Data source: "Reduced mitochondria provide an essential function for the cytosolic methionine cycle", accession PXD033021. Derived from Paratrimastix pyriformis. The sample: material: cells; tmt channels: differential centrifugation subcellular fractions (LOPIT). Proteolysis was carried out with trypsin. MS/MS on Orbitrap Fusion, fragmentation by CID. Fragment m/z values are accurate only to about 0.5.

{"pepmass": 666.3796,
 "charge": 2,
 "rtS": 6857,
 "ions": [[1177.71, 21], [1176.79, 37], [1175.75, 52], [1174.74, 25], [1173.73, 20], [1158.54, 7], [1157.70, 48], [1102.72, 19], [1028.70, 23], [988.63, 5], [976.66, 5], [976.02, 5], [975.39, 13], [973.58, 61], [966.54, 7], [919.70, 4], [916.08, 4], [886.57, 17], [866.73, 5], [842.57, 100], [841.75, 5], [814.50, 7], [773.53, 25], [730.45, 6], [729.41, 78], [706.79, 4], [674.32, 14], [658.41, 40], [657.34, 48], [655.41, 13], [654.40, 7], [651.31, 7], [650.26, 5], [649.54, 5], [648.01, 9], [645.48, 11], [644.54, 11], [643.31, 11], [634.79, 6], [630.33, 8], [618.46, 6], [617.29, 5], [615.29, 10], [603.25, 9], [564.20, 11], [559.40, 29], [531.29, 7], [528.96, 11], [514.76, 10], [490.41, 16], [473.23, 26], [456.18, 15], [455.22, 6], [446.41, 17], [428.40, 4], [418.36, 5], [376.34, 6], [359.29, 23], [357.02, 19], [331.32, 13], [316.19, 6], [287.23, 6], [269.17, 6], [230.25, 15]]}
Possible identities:
1. (+229.16)-ESLVAIWER	0.99
Formula: C58[13C]4H99N14[15N]O17; Theoretical neutral mass: 1330.7448 Da; Mass error: -0.1 ppm; Matched intensity: 55%; Bonds covered: 8 of 8; Protein: DENN (AEX-3) domain (PAPYR_1368, A0ABQ8UUY3); Protein positions: 228-236; Organism: Paratrimastix pyriformis
Fragment matches:
490.41 → y3
603.25 → y4
674.32 → y5
773.53 → y6
886.57 → y7
973.58 → y8
359.29 → b1
446.41 → b2
559.40 → b3
729.41 → b5
842.57 → b6
1028.70 → b7
1157.70 → b8
287.23 → y2-NH3
473.23 → y3-NH3
428.40 → b2-H2O
331.32 → a1
418.36 → a2
531.29 → a3
814.50 → a6
657.34 → parent-H2O²⁺
730.45 → b5 M+1
1158.54 → b8 M+1